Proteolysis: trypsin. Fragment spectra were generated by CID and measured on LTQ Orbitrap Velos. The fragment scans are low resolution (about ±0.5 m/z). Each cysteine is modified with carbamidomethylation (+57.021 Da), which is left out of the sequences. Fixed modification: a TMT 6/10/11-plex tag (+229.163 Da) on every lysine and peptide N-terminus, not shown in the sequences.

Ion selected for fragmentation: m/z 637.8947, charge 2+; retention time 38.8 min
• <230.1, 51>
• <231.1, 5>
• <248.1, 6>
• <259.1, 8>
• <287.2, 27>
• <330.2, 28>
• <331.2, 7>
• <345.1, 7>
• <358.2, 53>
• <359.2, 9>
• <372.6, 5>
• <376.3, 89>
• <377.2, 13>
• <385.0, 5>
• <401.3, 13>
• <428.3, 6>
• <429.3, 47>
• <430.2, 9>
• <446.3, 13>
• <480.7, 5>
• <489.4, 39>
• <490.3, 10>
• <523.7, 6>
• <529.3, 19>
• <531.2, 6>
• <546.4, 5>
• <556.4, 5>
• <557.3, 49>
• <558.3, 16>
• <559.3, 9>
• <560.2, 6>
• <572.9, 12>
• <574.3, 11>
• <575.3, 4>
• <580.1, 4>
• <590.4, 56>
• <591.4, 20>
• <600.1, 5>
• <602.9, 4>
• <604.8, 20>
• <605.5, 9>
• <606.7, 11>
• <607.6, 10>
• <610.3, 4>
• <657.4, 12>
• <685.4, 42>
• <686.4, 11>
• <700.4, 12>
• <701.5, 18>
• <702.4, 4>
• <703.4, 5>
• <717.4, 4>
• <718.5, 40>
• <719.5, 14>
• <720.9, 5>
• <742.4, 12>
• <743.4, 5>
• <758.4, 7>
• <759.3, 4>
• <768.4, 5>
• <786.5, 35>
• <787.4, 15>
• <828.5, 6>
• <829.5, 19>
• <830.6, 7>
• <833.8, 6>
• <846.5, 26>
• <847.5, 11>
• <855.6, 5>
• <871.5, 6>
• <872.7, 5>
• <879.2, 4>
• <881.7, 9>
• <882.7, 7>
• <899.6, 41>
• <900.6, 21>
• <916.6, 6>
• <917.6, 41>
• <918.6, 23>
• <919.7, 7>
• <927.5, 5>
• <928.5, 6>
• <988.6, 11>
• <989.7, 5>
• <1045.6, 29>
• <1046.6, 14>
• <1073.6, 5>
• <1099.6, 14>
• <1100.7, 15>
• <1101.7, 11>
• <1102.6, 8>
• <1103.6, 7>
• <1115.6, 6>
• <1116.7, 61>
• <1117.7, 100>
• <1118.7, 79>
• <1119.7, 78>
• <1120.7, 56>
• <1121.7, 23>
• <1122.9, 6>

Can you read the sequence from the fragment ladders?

The precursor ion at m/z 637.8947 carries charge 2+, so its neutral mass is 1273.775 Da.

y ladder from the C-terminus, baseline water + proton = 19.018:
y1 376.3: +357.3 = K(+229.16)
y2 489.4: +113.1 = L/I
y3 590.4: +101.0 = T
y4 718.5: +128.1 = Q
y5 846.5: +128.0 = Q
y6 917.6: +71.1 = A
y7 988.6: +71.0 = A
Mass difference, last y ion to MH+: 286.2 = G with the terminal +229.16

Take a proton (1.007) as the start and read the b series from the N-terminus:
b1 287.2: +286.2 = G with the terminal +229.16
b2 358.2: +71.0 = A
b3 429.3: +71.1 = A
b4 557.3: +128.0 = Q
b5 685.4: +128.1 = Q
b6 786.5: +101.1 = T
b7 899.6: +113.1 = L/I
Whole peptide (MH+, less water) minus the last b ion: 357.2 = K(+229.16)

Record: peptide GAAQQTLK, matched; mass 1273.776 Da, calculated. The masses do not tell L from I, so that choice is not read from the ladders.

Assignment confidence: almost certain, 99%
Explained peaks: 376.3: y(1); 590.4: y(3); 358.2: b(2); 557.3: b(4); 429.3: b(3); 685.4: b(5); 917.6: y(6); 899.6: b(7); 718.5: y(4); 489.4: y(2); 786.5: b(6); 330.2: a(2); 287.2: b(1); 846.5: y(5); 918.6: y(6) isotope; 591.4: y(3) isotope; 829.5: y(5)-NH3; 701.5: y(4)-NH3; 558.3: b(4) isotope; 787.4: b(6) isotope; 719.5: y(4) isotope; 401.3: a(3); 377.2: y(1) isotope; 657.4: a(5); 700.4: y(4)-H2O; 988.6: y(7); 686.4: b(5) isotope; 847.5: y(5) isotope; 490.3: y(2) isotope; 430.2: b(3) isotope; 259.1: a(1); 830.6: y(5)-NH3 isotope; 758.4: a(6); 871.5: a(7); 828.5: y(5)-H2O; 768.4: b(6)-H2O; 989.7: y(7) isotope; 702.4: y(4)-NH3 isotope